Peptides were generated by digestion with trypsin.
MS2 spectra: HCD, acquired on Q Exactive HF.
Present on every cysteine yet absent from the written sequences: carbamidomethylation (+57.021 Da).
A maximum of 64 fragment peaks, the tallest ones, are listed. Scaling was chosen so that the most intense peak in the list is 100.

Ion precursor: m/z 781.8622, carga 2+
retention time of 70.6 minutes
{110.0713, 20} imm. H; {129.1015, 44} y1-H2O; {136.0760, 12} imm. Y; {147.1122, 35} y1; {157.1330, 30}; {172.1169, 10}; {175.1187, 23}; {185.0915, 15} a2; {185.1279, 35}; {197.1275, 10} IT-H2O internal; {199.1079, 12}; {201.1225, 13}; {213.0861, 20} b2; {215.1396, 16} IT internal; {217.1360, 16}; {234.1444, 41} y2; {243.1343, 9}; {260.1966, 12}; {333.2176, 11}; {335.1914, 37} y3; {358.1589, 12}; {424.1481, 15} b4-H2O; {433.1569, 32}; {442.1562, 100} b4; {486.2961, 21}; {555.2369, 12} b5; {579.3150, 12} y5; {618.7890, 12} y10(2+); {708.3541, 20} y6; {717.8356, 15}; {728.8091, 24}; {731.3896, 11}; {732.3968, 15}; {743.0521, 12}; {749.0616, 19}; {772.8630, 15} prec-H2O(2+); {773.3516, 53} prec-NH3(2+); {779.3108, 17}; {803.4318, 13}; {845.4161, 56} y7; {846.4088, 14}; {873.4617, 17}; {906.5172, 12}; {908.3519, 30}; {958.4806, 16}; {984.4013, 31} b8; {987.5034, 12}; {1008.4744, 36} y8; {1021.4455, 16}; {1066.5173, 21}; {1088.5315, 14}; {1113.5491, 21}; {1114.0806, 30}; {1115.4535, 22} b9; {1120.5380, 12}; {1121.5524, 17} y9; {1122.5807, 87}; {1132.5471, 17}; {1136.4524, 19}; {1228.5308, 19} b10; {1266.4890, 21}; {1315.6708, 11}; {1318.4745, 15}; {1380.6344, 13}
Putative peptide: [Delta:H(2)C(2)]-EGNDLYHEMITSK - 0.90
Modified residues: an acetaldehyde adduct on the N-terminus | Theoretical neutral mass: 1561.7083 Da | Precursor error: +1.0 ppm | Share of listed intensity explained: 47% | Bonds covered: 11 of 12 | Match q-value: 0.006